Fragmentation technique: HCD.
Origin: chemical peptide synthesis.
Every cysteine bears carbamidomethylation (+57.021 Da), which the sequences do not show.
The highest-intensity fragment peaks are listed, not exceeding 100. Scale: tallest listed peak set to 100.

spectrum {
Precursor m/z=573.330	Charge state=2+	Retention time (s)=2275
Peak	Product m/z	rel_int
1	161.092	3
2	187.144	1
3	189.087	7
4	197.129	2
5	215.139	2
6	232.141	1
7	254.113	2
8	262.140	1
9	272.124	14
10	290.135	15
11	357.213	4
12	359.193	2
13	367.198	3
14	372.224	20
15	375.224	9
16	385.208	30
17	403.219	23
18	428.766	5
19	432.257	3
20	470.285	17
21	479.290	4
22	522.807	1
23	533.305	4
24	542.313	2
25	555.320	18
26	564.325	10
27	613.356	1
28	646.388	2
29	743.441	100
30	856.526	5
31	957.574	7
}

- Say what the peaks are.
  a2 (161.092); internal-TL-28 (187.144); b2 (189.087); internal-TL-18 (197.129); internal-TL (215.139); y2 (232.141); a3 (262.140); b3-18 (272.124); b3 (290.135); internal-TSLG (359.193); y7(2+) (372.224); a4 (375.224); b4-18 (385.208); b4 (403.219); y8(2+) (428.766); y4 (432.257); y9-18(2+) (470.285); y9(2+) (479.290); y10(2+) (522.807); y5 (533.305); precursor-18(2+) (564.325); b6 (613.356); y6 (646.388); y7 (743.441); y8 (856.526); y9 (957.574)

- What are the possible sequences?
  TSTLPLTSLGR
P(correct): 99%
Other contenders: nothing close

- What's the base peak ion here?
  m/z 743.441 is labelled y7, which refers to the last 7 residues (PLTSLGR), charge 1+.

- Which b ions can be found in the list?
  b2, b3, b4 and b6.